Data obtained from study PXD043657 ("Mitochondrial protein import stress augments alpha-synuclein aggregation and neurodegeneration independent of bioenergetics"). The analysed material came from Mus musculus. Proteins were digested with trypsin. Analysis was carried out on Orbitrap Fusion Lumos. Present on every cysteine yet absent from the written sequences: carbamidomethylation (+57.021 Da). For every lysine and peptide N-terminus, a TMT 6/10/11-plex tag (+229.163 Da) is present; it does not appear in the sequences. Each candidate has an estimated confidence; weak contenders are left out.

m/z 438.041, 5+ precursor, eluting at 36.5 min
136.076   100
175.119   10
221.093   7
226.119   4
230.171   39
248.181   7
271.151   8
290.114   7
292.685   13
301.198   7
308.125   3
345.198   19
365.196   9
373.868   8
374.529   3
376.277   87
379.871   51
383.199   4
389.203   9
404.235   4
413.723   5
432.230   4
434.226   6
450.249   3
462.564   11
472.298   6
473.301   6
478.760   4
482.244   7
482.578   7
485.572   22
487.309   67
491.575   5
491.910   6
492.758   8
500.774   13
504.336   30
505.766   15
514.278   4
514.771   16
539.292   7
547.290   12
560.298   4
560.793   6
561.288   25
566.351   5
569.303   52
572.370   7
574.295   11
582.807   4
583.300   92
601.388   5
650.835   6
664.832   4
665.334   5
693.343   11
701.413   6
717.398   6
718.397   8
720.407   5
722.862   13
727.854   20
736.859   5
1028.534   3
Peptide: DSHTRTTHYGSLPQK (prob. 99%)
Chemical formula: C89[13C]8H154N26[15N]2O29
Protein match: Myelin basic protein (Mbp, P04370)
Residues: 191-205
Organism: Mus musculus
Order not fixed by the main ion series: H3-R5
Ion assignments:
  136.076 Y immonium
  221.093 YG internal
  226.119 PQ internal
  230.171 intact tag
  290.114 YGS-H2O internal
  292.685 y3-NH3++
  301.198 y3++
  308.125 YGS internal
  345.198 b1
  376.277 y1
  389.203 b8+++
  404.235 a2
  413.723 b5++
  432.230 b2
  462.564 b10+++
  487.309 y2-NH3
  491.575 b11+++
  491.910 b11+++ M+1
  504.336 y2
  505.766 b7-H2O++
  514.771 b7++
  574.295 b8-H2O++
  583.300 b8++
  601.388 y3
  664.832 b9++
  665.334 b9++ M+1
  693.343 b10++
  727.854 b11-H2O++
  736.859 b11++
  1028.534 b7